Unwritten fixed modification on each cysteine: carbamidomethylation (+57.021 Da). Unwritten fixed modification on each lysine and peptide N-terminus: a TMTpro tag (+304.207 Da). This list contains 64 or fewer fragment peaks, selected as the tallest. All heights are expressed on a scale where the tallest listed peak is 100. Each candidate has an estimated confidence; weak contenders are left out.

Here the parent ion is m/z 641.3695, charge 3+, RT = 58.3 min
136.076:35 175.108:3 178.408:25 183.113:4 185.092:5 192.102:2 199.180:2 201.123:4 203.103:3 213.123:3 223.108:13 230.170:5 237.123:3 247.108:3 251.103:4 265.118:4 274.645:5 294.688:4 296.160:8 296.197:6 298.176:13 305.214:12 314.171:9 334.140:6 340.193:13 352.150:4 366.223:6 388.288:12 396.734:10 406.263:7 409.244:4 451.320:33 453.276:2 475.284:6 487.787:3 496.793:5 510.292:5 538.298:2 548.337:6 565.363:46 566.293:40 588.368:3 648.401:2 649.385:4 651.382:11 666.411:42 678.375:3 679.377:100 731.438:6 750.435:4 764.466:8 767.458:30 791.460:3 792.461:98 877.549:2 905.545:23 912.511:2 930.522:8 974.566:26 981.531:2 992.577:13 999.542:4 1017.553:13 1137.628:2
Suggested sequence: TCLLISYTTNK
ID confidence: 99%
Chemical formula: C73[13C]14H146N16[15N]4O25S
Precursor mass error: +1.4 ppm
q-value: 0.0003
Protein match: Cell division control protein 42 homolog (CDC42, P60953)
Species: Homo sapiens
Observed mass: 1921.087 Da
Order not fixed by the main ion series: none
Fragment matches:
136.076 35 Y immonium
175.108 3 int(TT-CO)
178.408 25 ?
183.113 4 int(IS-H2O)
185.092 5 int(TT-H2O)
192.102 2 ?
199.180 2 ?
201.123 4 int(IS)
203.103 3 int(TT)
213.123 3 ?
223.108 13 int(SY-CO)
230.170 5 ?
237.123 3 int(YT-CO)
247.108 3 int(YT-H2O)
251.103 4 int(SY)
265.118 4 int(YT)
274.645 5 ?
294.688 4 ?
296.160 8 ?
296.197 6 ?
298.176 13 ?
305.214 12 tag ion
314.171 9 ?
334.140 6 int(SYT-H2O)
340.193 13 ?
352.150 4 int(SYT)
366.223 6 ?
388.288 12 ?
396.734 10 ?
406.263 7 b1
409.244 4 ?
451.320 33 y1
453.276 2 ?
475.284 6 ?
487.787 3 ?
496.793 5 ?
510.292 5 ?
538.298 2 a2
548.337 6 y2-NH3
565.363 46 y2
566.293 40 b2
588.368 3 ?
648.401 2 y3-H2O
649.385 4 y3-NH3
651.382 11 a3
666.411 42 y3
678.375 3 ?
679.377 100 b3
731.438 6 ?
750.435 4 y4-NH3
764.466 8 a4
767.458 30 y4
791.460 3 ?
792.461 98 b4
877.549 2 a5
905.545 23 b5
912.511 2 y5-H2O
930.522 8 y5
974.566 26 b6-H2O
981.531 2 ?
992.577 13 b6
999.542 4 y6-H2O
1017.553 13 y6
1137.628 2 b7-H2O

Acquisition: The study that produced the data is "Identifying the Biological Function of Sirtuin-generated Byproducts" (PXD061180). Species of origin: Homo sapiens. Recorded for this sample: strain: HCT116; material: cell lysate; extract: soluble fraction after 48-58 °C heat gradient; multiplexed treatments: water control, O-acetyl-ADP-ribose, ADP-ribose, nicotinamide, NAD, AMP (1 mM each). Digested with trypsin. Instrument: Orbitrap Fusion Lumos; fragmentation: HCD.